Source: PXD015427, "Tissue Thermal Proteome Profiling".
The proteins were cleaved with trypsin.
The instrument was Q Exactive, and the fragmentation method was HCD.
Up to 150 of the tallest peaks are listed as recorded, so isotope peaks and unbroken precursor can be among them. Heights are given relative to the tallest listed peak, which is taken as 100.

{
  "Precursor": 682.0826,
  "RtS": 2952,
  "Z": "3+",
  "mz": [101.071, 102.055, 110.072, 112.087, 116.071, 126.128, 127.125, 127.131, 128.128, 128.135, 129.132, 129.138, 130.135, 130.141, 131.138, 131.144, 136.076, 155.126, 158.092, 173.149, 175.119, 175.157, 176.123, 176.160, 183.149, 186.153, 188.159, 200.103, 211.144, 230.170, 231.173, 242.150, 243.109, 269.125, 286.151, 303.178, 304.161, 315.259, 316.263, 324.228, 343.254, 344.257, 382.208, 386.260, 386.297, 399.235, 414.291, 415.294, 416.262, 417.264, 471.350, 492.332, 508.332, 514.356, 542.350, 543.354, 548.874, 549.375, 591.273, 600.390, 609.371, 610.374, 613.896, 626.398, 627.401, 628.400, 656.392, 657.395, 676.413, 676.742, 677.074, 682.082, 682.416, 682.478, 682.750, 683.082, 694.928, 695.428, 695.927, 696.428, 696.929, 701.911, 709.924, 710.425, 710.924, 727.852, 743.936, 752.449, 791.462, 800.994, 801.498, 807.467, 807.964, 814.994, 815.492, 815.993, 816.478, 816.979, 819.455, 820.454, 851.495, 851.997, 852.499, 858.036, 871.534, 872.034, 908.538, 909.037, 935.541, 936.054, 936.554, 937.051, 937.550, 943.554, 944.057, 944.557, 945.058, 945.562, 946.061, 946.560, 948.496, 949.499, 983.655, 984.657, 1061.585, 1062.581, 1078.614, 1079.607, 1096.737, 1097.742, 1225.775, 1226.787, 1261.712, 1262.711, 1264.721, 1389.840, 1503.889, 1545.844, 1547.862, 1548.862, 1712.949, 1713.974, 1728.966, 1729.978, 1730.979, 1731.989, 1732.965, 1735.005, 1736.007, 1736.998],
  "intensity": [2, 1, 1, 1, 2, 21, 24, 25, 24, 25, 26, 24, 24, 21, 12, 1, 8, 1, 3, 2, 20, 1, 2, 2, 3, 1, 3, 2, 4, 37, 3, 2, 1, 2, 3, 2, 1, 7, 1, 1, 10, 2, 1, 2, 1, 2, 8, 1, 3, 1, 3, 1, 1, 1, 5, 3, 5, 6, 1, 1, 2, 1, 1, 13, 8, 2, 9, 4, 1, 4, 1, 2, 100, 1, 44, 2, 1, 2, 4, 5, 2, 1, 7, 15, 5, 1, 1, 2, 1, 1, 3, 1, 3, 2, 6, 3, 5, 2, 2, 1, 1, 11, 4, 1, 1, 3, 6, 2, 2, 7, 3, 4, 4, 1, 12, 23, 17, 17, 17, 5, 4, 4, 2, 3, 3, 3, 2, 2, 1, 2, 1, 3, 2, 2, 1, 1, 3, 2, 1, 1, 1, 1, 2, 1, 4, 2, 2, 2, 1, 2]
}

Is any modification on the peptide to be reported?
Yes, it bears a TMT 6/10/11-plex tag on the N-terminus and a TMT 6/10/11-plex tag on K8.

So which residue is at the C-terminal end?
It is arginine (R).

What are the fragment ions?
175.119 [y1 +R], 303.178 [y2 +Q], 416.262 [y3 +L], 626.398 [y5 +PI], 983.655 [y6 +K(+229.16)], 492.332 [y6++], 1096.737 [y7 +L], 548.874 [y7++], 1225.775 [y8 +E], 694.928 [y9++ +Y], 851.495 [y12++ +AQN], 343.254 [b1 +(+229.16)-L], 414.291 [b2 +A], 542.350 [b3 +Q], 656.392 [b4 +N], 819.455 [b5 +Y], 948.496 [b6 +E], 1061.585 [b7 +L], 709.924 [b8++ +K(+229.16)], 814.994 [b10++ +PI], 871.534 [b11++ +L], 158.092 [y1-NH3], 286.151 [y2-NH3], 399.235 [y3-NH3], 609.371 [y5-NH3], 807.467 [y11-NH3++], 315.259 [a1], 386.297 [a2], 514.356 [a3], 628.400 [a4], 791.462 [a5], 676.413 [prec-NH3+++], 682.082 [prec+++], 324.228 [int(PIL)], 600.390 [int(ELK(+229.16))], 101.071 [immonium Q], 102.055 [immonium E], 112.087 [immonium R-NH3], 136.076 [immonium Y], 230.170 [intact tag], 126.128 [reporter], 127.125 [reporter], 127.131 [reporter], 128.128 [reporter], 128.135 [reporter], 129.132 [reporter], 129.138 [reporter], 130.135 [reporter], 130.141 [reporter], 131.138 [reporter], 131.144 [reporter], 176.123 [y1 13C], 231.173 [intact tag 13C], 316.263 [a1 13C], 344.257 [b1 13C], 415.294 [b2 13C], 417.264 [y3 13C], 543.354 [b3 13C], 549.375 [y7++ 13C], 610.374 [y5-NH3 13C], 627.401 [y5 13C], 657.395 [b4 13C], 695.428 [y9++ 13C], 820.454 [b5 13C], 949.499 [b6 13C], 1062.581 [b7 13C]

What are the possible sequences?
1. (+229.16)-LAQNYELK(+229.16)PILQR (prob. 0.99)

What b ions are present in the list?
b1, b2, b3, b4, b5, b6, b7, b8, b10 and b11.

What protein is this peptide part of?
Plasminogen activator inhibitor 2 type A (Serpinb2, P29524), residues 315 to 327.

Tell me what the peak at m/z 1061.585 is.
At m/z 1061.585 the ion is b7, which denotes the first 7 residues (LAQNYEL), charge 1+.